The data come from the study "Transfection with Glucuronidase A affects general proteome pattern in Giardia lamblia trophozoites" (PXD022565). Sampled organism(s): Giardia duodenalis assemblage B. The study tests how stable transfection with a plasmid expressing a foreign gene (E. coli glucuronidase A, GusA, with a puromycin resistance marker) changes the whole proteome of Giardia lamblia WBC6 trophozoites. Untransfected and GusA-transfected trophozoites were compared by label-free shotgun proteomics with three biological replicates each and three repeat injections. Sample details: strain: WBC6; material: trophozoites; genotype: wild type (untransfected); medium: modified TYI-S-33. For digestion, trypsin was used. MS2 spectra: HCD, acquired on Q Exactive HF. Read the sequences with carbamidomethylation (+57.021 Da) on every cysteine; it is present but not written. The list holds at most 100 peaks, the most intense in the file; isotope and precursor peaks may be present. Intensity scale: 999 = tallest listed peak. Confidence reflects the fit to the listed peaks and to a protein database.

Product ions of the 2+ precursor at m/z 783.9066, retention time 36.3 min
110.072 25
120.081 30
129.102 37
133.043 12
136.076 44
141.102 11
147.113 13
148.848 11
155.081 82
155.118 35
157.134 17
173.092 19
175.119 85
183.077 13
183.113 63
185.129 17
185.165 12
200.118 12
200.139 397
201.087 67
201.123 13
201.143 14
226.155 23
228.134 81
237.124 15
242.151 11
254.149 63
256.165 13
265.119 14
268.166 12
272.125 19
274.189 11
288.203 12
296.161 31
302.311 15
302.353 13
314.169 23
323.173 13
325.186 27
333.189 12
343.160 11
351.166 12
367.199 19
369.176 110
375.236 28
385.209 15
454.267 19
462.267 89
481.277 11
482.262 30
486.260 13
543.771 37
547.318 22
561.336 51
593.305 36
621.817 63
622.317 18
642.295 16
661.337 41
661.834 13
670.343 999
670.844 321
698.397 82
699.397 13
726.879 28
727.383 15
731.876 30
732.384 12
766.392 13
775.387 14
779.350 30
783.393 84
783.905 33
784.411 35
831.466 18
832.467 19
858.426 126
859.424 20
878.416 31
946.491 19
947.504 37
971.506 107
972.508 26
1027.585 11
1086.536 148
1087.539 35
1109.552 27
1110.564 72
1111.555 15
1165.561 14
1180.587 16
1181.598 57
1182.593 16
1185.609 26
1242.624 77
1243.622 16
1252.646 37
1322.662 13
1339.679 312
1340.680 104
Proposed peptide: NLPGVDLCHVSSIR
Chance of being right: 0.50
Alternatives: NIPGVDLCHVSSIR [0.50]
The sequence fits with Ile and with Leu.
Observed mass: 1565.799 Da
Assigned peaks, assuming the first:
110.07 → imm. H
133.04 → imm. C(cam)
155.08 → int PG
175.12 → y1
183.11 → int SI-H2O
200.14 → a2
201.12 → int SI
201.14 → a2 isotope
228.13 → b2
254.15 → int PGV
268.17 → int LPG
272.13 → int GVD
288.20 → y2
325.19 → b3
369.18 → int PGVD
375.24 → y3
385.21 → int GVDL
462.27 → y4
481.28 → b5
482.26 → int PGVDL
486.26 → y8²⁺
543.77 → y9²⁺
561.34 → y5
593.31 → y10²⁺
621.82 → y11²⁺
622.32 → y11²⁺ isotope
642.30 → int PGVDLC
661.34 → y12-H2O²⁺
661.83 → y12-H2O²⁺ isotope
670.34 → y12²⁺
670.84 → y12²⁺ isotope
698.40 → y6
699.40 → y6 isotope
726.88 → y13²⁺
727.38 → y13²⁺ isotope
775.39 → parent-NH3²⁺
783.91 → parent²⁺
784.41 → parent²⁺ isotope
858.43 → y7
859.42 → y7 isotope
971.51 → y8
972.51 → y8 isotope
1086.54 → y9
1087.54 → y9 isotope
1185.61 → y10
1242.62 → y11
1243.62 → y11 isotope
1322.66 → y12-NH3
1339.68 → y12
1340.68 → y12 isotope